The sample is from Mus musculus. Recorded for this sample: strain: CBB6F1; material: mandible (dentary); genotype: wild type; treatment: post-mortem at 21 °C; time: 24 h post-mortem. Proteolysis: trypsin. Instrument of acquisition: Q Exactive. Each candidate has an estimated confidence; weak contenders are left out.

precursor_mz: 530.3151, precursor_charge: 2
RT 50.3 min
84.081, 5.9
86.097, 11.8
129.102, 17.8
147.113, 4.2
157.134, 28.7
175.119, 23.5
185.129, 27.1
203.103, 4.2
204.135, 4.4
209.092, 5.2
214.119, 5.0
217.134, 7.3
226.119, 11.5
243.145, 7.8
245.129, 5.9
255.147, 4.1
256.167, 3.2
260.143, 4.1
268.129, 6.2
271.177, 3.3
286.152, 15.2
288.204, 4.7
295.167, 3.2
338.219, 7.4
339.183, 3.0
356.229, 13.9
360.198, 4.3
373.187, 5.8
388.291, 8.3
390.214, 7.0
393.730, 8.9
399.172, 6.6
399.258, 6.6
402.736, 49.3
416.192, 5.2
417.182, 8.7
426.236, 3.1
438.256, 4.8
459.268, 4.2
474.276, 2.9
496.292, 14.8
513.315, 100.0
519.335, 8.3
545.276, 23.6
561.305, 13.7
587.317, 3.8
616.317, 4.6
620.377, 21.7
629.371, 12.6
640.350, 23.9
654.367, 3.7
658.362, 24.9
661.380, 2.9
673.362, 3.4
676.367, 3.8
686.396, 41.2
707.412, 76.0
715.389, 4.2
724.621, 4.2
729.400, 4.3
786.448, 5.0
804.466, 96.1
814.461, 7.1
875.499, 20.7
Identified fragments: y7+ at 804.466, y6+ at 707.412, y7++ at 402.736, a2+ at 157.134, b2+ at 185.129, int. PSTMKI at 658.362, int. PSTMK at 545.276, y5+ at 620.377, y8+ at 875.499, y1-H2O+ at 129.102, L/I immonium at 86.097, y7-H2O++ at 393.730, int. PSTM at 417.182, y4+ at 519.335, y3+ at 388.291, K-NH3 immonium at 84.081, y7-H2O+ at 786.448, y8++ at 438.256, y1+ at 147.113, int. MK at 260.143, b3+ at 256.167, int. TMKI at 474.276
Peptide: ALAPSTMKIK
Conf.: 0.99
Modified residues: none
Molecular formula: C47H86N12O13S
Calculated mass: 1058.6158 Da
Precursor mass error: -0.1 ppm
Matched intensity: 52%
Order taken from the database: A1-L2, K8-I9